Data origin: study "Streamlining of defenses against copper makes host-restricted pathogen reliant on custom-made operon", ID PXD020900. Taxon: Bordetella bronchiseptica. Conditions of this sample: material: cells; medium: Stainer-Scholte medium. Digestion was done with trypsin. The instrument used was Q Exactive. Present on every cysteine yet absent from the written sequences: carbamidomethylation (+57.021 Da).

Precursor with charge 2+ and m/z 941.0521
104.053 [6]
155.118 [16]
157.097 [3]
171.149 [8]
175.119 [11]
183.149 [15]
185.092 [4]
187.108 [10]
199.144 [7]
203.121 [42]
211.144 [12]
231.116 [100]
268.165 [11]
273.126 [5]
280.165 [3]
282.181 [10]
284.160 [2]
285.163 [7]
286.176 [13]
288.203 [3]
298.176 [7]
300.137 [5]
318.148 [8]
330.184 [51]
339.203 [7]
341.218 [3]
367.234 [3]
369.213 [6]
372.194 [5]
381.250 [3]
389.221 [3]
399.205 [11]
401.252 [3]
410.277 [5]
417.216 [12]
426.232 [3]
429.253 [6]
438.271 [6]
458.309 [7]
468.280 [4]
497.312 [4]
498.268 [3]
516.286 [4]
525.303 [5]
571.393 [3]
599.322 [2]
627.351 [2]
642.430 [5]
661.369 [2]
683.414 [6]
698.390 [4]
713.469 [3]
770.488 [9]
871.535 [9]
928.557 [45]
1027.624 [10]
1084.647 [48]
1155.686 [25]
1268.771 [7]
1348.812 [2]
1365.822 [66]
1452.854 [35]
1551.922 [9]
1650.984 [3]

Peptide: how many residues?
It contains 20 residues.

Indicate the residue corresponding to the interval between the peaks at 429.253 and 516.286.
The gap comes to 87.033. The residue that fits is serine (S), residue mass 87.032.

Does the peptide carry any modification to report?
No, there is none to report.

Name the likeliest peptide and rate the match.
1. VMVVSPLAGVGTGAALGLLR: 0.99

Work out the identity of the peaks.
104.05 [immonium M]; 157.10 [int. GV]; 171.15 [int. VV-CO]; 175.12 [y(1)]; 183.15 [int. PL-CO]; 185.09 [int. SP]; 187.11 [int. VS]; 199.14 [int. VV]; 203.12 [a(2)]; 211.14 [int. PL]; 231.12 [b(2)]; 268.17 [int. VVS-H2O]; 280.17 [int. SPL-H2O]; 282.18 [int. PLA]; 284.16 [int. VSP]; 286.18 [int. VVS]; 288.20 [y(2)]; 298.18 [int. SPL]; 330.18 [b(3)]; 339.20 [int. PLAG]; 341.22 [int. LAGV]; 369.21 [int. SPLA]; 417.22 [int. MVVS]; 429.25 [b(4)]; 438.27 [int. PLAGV]; 458.31 [y(4)]; 516.29 [b(5)]; 571.39 [y(5)]; 642.43 [y(6)]; 683.41 [y(15)++]; 713.47 [y(7)]; 770.49 [y(8)]; 871.54 [y(9)]; 928.56 [y(10)]; 1027.62 [y(11)]; 1084.65 [y(12)]; 1155.69 [y(13)]; 1268.77 [y(14)]; 1365.82 [y(15)]; 1452.85 [y(16)]; 1551.92 [y(17)]; 1650.98 [y(18)]